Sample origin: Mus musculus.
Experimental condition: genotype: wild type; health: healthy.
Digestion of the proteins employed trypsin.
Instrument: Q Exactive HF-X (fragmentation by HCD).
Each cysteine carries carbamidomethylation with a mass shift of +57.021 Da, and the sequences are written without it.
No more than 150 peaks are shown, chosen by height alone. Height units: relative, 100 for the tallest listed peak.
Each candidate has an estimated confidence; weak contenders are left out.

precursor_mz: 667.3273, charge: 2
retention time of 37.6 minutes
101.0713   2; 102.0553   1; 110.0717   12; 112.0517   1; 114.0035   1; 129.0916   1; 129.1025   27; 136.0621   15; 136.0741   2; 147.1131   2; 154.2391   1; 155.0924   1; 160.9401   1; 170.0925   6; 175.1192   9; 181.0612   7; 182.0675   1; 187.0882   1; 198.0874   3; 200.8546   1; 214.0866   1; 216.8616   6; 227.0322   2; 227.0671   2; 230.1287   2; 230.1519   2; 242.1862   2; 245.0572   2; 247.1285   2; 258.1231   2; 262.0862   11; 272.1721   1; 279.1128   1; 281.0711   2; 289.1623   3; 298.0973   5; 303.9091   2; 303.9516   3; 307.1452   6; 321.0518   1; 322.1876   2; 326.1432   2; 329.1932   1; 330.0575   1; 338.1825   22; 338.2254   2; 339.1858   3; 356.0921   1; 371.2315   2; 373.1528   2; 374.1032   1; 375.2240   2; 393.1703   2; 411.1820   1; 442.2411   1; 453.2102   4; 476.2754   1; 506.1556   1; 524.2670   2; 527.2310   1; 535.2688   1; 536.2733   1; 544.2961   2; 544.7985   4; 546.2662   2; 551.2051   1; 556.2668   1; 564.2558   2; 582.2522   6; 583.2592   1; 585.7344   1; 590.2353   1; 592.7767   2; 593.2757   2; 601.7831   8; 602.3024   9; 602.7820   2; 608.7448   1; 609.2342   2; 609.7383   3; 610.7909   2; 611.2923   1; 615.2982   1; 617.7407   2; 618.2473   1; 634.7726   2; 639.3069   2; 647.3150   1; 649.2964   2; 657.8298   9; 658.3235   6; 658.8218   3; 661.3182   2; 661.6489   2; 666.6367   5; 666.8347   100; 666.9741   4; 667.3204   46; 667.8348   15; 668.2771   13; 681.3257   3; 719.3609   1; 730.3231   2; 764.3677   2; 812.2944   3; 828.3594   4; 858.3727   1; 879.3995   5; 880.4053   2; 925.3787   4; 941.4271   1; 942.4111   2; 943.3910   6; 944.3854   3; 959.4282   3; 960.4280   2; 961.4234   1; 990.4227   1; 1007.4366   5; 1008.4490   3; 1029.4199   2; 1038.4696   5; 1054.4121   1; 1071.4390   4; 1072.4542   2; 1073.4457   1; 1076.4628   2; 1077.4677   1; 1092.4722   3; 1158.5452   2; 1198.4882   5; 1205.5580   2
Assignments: 101.0713 (imm(Q)); 102.0553 (imm(E)); 242.1862 (b2); 247.1285 (y2); 371.2315 (b3); 375.2240 (y3); 476.2754 (y4); 535.2688 (b9-18(2+)); 592.7767 (b10-18(2+)); 593.2757 (b10-18(2+)+i); 601.7831 (b10(2+)); 615.2982 (b5); 658.3235 (p-18(2+)); 658.8218 (p-18(2+)+i); 719.3609 (y6); 730.3231 (b6); 858.3727 (b7); 941.4271 (b8-18); 942.4111 (b8-17); 959.4282 (b8); 960.4280 (b8+i); 961.4234 (b8+2i); 1092.4722 (y9); 1205.5580 (y10)
Candidate: KLEEDDQTKDI
Est. probability: 0.90
Chemical formula: C55H92N14O24
Precursor mass error: -0.6 ppm
Share of listed intensity explained: 10%
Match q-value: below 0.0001
From protein: YEATS domain-containing protein 4 (Yeats4, Q9CR11)
Location: 217-227
Observed mass: 1332.640 Da
Probable second peptide in the scan: HCLLTCEDCK, charge 2, m/z 668.28; its peaks: 147.1131 (y1); 298.0973 (b2); 307.1452 (y2); 411.1820 (b3); 524.2670 (b4); 812.2944 (y6); 925.3787 (y7); 1029.4199 (b8); 1198.4882 (y9)